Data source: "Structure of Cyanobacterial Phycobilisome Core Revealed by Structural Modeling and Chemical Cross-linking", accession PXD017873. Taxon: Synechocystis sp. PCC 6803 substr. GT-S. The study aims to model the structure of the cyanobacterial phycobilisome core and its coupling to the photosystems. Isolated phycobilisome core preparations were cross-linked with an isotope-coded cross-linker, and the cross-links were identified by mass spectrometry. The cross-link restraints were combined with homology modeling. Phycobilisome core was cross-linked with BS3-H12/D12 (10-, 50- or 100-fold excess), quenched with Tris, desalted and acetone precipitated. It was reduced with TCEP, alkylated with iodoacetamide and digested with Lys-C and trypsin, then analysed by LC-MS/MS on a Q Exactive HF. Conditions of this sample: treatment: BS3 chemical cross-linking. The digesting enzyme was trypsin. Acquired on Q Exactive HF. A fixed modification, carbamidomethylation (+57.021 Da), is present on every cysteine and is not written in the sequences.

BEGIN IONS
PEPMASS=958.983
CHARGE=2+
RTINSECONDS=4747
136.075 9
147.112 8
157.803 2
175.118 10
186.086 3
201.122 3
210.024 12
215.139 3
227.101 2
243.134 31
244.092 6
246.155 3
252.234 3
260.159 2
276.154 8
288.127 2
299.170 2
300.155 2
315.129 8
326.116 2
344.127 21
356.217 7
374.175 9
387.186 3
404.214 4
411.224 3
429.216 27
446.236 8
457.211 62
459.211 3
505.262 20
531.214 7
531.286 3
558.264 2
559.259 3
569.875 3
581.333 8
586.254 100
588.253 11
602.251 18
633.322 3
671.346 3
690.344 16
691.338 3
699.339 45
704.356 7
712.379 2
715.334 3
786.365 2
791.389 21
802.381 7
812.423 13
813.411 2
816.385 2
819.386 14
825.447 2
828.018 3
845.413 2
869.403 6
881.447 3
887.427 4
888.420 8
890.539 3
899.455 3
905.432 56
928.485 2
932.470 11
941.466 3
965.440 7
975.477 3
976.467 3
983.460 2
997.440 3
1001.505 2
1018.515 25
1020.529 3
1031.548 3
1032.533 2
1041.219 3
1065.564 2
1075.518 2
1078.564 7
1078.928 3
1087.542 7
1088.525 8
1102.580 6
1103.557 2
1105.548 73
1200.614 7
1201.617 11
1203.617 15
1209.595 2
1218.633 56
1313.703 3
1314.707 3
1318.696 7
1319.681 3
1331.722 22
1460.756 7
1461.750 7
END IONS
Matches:
  (-17.03)-QTMLEILSLNTGQTQEK [99%]
Monoisotopic mass: 1915.9561 Da; Bond coverage: 14 of 16; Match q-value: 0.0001; Neutral mass: 1915.951 Da; Stretches of unproven order: Q1-M3
Annotated peaks:
147.112 y1
186.086 int GQ
201.122 int LS
215.139 int LE-CO
243.134 int LE
276.154 y2
326.116 b3-H2O
344.127 b3
356.217 int LEI
374.175 int MLE
387.186 y3-NH3
404.214 y3
429.216 a4
457.211 b4
505.262 y4
586.254 b5
633.322 y5
671.346 a6
690.344 y6
699.339 b6
791.389 y7
812.423 b7
881.447 b8-H2O
887.427 y8-H2O
899.455 b8
905.432 y8
1018.515 y9
1087.542 y10-H2O
1088.525 y10-NH3
1105.548 y10
1200.614 y11-H2O
1201.617 y11-H2O iso1
1218.633 y11
1313.703 y12-H2O
1314.707 y12-H2O iso1
1331.722 y12
1460.756 y13
1461.750 y13 iso1